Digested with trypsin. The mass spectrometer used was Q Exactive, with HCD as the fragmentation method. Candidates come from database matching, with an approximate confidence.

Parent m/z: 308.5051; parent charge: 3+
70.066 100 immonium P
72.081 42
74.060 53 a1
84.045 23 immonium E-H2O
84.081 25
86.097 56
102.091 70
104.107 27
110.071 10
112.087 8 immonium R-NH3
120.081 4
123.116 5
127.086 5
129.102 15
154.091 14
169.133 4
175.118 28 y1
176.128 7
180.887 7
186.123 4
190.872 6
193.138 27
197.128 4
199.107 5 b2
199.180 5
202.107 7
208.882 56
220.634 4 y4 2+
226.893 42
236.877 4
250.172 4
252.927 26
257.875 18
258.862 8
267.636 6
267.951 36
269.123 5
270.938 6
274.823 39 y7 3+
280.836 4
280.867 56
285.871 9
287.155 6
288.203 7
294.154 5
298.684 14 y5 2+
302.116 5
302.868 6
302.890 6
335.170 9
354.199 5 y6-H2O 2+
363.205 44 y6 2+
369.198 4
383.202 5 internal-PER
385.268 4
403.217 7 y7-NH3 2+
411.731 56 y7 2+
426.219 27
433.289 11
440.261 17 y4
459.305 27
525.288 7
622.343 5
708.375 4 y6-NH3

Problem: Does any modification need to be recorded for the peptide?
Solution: The answer is no.

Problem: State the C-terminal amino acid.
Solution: R, arginine.

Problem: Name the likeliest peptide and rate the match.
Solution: TPERPPAR (99%)
Looks chimeric with: M[Oxidation]GPPVGGHR [z=3] - 302.12 b3, 369.20 y3, 426.22 y4, 525.29 y5, 622.34 y6